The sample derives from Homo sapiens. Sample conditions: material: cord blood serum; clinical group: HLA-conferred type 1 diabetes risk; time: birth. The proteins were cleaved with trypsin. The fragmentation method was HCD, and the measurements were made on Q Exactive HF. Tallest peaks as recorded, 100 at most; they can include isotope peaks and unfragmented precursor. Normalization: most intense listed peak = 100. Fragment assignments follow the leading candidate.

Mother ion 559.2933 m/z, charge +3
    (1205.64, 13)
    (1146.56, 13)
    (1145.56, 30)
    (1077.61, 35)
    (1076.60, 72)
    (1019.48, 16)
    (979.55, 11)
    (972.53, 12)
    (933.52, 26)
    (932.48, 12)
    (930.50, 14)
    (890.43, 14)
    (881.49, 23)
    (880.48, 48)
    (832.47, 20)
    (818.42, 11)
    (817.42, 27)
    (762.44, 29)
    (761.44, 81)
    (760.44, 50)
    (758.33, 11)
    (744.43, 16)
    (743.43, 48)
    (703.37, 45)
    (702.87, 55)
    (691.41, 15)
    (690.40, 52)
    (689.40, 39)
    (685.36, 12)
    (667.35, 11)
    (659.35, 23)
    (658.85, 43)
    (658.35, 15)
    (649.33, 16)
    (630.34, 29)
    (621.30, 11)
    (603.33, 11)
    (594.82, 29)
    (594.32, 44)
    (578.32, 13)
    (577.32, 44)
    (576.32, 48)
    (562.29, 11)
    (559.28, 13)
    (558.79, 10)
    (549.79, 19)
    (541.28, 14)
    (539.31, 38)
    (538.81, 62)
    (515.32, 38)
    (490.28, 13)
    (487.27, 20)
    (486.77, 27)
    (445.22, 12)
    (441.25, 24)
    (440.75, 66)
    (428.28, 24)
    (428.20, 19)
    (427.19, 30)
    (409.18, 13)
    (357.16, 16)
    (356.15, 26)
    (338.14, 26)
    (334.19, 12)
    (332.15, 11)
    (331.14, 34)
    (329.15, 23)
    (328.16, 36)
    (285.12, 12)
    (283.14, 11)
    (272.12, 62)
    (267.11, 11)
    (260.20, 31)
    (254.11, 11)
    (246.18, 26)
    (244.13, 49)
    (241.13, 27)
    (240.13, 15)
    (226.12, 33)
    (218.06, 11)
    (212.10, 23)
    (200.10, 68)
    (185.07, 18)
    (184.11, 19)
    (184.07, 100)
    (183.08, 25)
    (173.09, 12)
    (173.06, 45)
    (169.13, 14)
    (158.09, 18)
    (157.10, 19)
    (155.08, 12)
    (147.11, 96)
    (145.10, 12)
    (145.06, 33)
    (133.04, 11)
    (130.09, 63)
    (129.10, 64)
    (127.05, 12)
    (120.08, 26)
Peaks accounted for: 129.10 -> y1-H2O, 130.09 -> y1-NH3, 145.06 -> a2, 147.11 -> y1, 173.06 -> b2, 244.13 -> a3, 254.11 -> b3-H2O, 260.20 -> y2, 272.12 -> b3, 329.15 -> internal-AQE, 334.19 -> internal-PVH, 428.28 -> y4, 440.75 -> y8^2+, 441.25 -> y8^2+ isotope, 490.28 -> y9^2+, 515.32 -> y5, 538.81 -> y10^2+, 539.31 -> y10^2+ isotope, 562.29 -> internal-PVHLD, 594.32 -> y11-H2O^2+, 594.82 -> y11-H2O^2+ isotope, 603.33 -> y11^2+, 630.34 -> y6, 649.33 -> internal-PVHLDS, 658.35 -> y12-H2O^2+, 658.85 -> y12-NH3^2+, 659.35 -> y12-NH3^2+ isotope, 702.87 -> y13^2+, 703.37 -> y13^2+ isotope, 743.43 -> y7, 744.43 -> y7 isotope, 880.48 -> y8, 881.49 -> y8 isotope, 979.55 -> y9, 1076.60 -> y10, 1077.61 -> y10 isotope, 1205.64 -> y11
Proposed peptide: N(deam)GVAQEPVHLDSPAIK
ID confidence: 95%
Molecular formula: C73H118N20O25 | Monoisotopic mass: 1674.8577 Da | Bonds covered: 12 of 15 | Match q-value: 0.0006 | From protein: Alpha-1B-glycoprotein (A1BG, P04217) | Precursor neutral mass: 1674.858 Da | Stretches of unproven order: N1-G2, A4-Q5, P13-A14